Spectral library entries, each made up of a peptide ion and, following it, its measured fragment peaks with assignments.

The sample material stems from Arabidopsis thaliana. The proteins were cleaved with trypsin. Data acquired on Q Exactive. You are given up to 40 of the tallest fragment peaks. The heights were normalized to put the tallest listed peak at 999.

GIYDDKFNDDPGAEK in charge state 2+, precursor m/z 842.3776
143.1175	70	a2
147.1124	32	y1
171.1120	25	b2
226.1177	38	int(PGA)
244.1301	24	int(DK)
258.1441	53	y2-H2O
276.1527	62	y2
279.0961	30	int(YD)
347.1912	27	y3
355.1604	86	int(PGAE)
373.1690	28	?
394.1243	64	int(YDD)
404.2125	27	y4
483.2570	52	y5-H2O
501.2651	999	y5
560.7649	23	y10^2+
564.2256	32	b5
616.2910	86	y6
618.2770	68	y11^2+
620.2688	36	?
669.2842	30	b12^2+
675.7947	62	y12^2+
692.3221	31	b6
731.3168	28	y7
735.2878	37	?
757.3228	202	y13^2+
833.3748	133	precursor-H2O^2+
845.3593	93	y8
850.3178	30	?
953.4294	22	b8
992.4297	163	y9
1013.3781	76	?
1068.4648	67	b9
1120.5153	60	y10
1165.4608	60	?
1183.4867	468	b10
1235.5414	69	y11
1350.5795	71	y12
1408.5865	41	b13
1513.6285	52	y13
ID confidence: 99%

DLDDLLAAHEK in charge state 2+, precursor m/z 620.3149
155.0817	81	?
159.1111	57	?
175.1182	60	?
199.1798	68	?
201.1225	364	a2
212.1021	80	?
229.1168	110	b2
295.1384	54	?
299.6859	70	?
322.1861	63	?
325.1906	70	?
344.1434	94	b3
380.7070	90	?
402.2440	60	?
459.1689	124	b4
475.2620	260	?
484.2667	999	?
555.2862	217	y5
564.2880	135	?
572.2541	57	b5
598.3641	258	?
611.2865	66	?
655.3850	278	?
668.3688	206	y6
677.3708	152	?
756.4323	112	?
760.4050	354	?
778.4136	255	?
781.4560	88	y7
813.4504	169	?
835.9395	102	?
852.4606	83	?
870.4738	503	?
873.4885	230	?
891.5001	228	?
896.4778	119	y8
949.5190	139	?
967.5265	718	?
1011.5053	340	y9
1013.5567	67	?
ID confidence: 99%

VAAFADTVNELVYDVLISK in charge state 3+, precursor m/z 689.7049
143.1178	81	a2
147.1128	70	y1
159.0918	77	?
169.0858	99	?
171.1130	239	b2
173.1294	77	?
234.1447	152	y2
242.1494	133	b3
244.0926	114	int(NE)
263.1387	247	int(VY)
293.2116	92	?
328.1876	94	int(DVL)
347.2289	161	y3
378.1662	189	int(VYD)
391.2326	69	?
460.2562	73	b5
460.3140	104	y4
491.2520	107	int(LVYD)
547.2765	69	?
559.3788	163	y5
575.2836	90	b6
589.3600	74	?
590.3173	98	?
658.3185	104	b7-H2O
674.4074	275	y6
676.3289	131	b7
775.3979	159	b8
781.4000	71	?
826.4402	77	?
837.4707	999	y7
848.3746	71	?
890.4393	69	?
936.5388	567	y8
1001.4583	79	b10-NH3
1018.4801	402	b10
1049.6198	214	y9
1114.5421	74	b11-NH3
1131.5782	73	b11
1178.6707	72	y10
1292.7111	144	y11
ID confidence: 99%

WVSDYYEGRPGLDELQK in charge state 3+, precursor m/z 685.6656
147.1119	35	y1
159.0905	117	imm(W)
170.0593	63	?
186.1269	54	?
187.0861	51	?
213.1376	50	?
241.1326	142	?
245.0755	34	int(DE)
258.1604	271	a2
269.1272	32	?
275.1696	33	y2
286.1538	62	b2
366.1279	25	int(SDY)
373.1891	25	b3
374.1337	44	?
388.2520	28	y3
392.1444	28	?
445.1661	28	?
517.2986	39	y4
551.2932	48	?
556.8059	57	y10^2+
621.3253	51	y11^2+
666.3201	67	?
670.9886	25	?
679.9876	27	precursor-NH3^3+
702.8560	182	y12^2+
784.3883	177	y13^2+
795.3583	141	?
841.8999	131	y14^2+
871.3519	49	?
876.4119	67	y15-H2O^2+
885.4154	999	y15^2+
899.4786	57	y8
908.4447	116	?
934.9496	208	y16^2+
979.4794	70	?
1112.5939	40	y10
1253.5345	43	?
1382.5791	49	?
1495.6632	56	?
ID confidence: 99%

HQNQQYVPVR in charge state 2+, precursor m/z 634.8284
147.1134	35	?
155.0927	147	?
175.1187	166	y1
221.1045	33	?
244.1653	106	?
247.1439	36	?
249.0983	216	b2-NH3
258.1426	38	?
261.1498	34	?
266.1241	331	b2
345.1340	41	?
354.1438	34	?
354.2116	101	y3-NH3
362.1549	68	b3-H2O
371.1757	62	?
371.2395	412	y3
380.1695	31	b3
433.2221	34	?
470.3058	83	y4
506.2114	43	?
508.2319	39	b4
557.2916	195	?
560.2548	74	?
566.3035	55	y9^2+
570.3609	139	?
571.3555	320	?
608.8025	67	?
617.3094	407	?
626.3187	250	precursor-NH3^2+
761.4315	158	y6
799.3498	81	b6
872.4745	37	y7-NH3
889.4874	229	y7
898.4128	147	b7
986.5146	47	y8-NH3
1003.5291	999	y8
1094.5446	38	b9
1114.5574	64	y9-NH3
1131.5883	537	y9
1142.5514	82	?
ID confidence: 99%